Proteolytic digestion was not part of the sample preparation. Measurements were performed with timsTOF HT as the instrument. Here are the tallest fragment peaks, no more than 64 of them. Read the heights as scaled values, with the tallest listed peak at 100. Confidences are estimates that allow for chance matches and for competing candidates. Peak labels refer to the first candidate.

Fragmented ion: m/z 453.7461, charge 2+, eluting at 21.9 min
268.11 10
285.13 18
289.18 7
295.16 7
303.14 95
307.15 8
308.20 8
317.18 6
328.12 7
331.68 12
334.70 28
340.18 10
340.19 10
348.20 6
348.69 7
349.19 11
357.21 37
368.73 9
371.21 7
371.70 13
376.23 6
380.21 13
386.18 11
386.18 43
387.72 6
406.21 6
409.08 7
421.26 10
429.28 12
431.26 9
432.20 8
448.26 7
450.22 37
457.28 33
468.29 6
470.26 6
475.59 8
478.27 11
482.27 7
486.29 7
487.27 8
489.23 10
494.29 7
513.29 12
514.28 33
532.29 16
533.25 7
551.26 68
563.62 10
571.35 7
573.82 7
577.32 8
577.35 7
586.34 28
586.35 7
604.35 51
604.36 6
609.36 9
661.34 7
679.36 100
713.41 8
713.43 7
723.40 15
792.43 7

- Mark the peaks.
  y2-H2O 285.13, y2 303.14, y5++ 340.18, b7++ 371.21, internal TFH 386.18, y6-H2O++ 387.72, a5 429.28, y3-H2O 432.20, y3 450.22, b5 457.28, internal KTFH 514.28, y4-H2O 533.25, y4 551.26, b6-H2O 586.34, b6 604.35, y5-H2O 661.34, y5 679.36, b7-H2O 723.40

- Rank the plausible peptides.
  GGIKTFHF (99%)